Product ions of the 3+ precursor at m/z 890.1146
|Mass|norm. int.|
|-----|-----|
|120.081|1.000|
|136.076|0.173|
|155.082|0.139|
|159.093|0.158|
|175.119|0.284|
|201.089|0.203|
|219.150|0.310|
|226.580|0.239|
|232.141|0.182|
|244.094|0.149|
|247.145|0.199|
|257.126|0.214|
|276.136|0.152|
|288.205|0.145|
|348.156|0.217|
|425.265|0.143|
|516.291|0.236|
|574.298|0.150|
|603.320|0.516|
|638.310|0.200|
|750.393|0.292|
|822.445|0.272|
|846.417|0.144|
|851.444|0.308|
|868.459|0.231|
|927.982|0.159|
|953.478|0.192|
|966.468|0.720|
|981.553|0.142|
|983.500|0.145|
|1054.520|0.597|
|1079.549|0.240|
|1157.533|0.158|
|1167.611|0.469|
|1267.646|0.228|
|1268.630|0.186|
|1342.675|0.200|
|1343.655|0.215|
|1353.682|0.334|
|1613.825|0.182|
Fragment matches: 175.119 is y1 | 232.141 is y2 | 516.291 is y6 | 603.320 is y7 | 750.393 is y8 | 851.444 is y9 | 966.468 is y10 | 1079.549 is y11 | 1267.646 is y13 | 201.089 is b2 | 348.156 is b3 | 1157.533 is b11-H2O | 219.150 is FV-CO internal | 244.094 is DQ internal | 247.145 is FV internal | 120.081 is Imm-F
Proposed peptide: EAFVGNLDQNSILSTLDTFSGGGIGR (fairly confident, 90%)
Mods: none
Molecular formula: C115H182N32O41
Calculated mass: 2667.3140 Da
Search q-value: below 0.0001
Measured neutral mass: 2667.322 Da

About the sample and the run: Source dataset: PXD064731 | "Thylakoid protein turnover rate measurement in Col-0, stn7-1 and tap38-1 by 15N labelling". In terms of species, the sample is from Arabidopsis thaliana. Recorded for this sample: strain: Col-0; genotype: wild type; treatment: 15N metabolic labelling. Digestion enzyme: trypsin. Fragmentation: HCD; instrument: Orbitrap Exploris 240.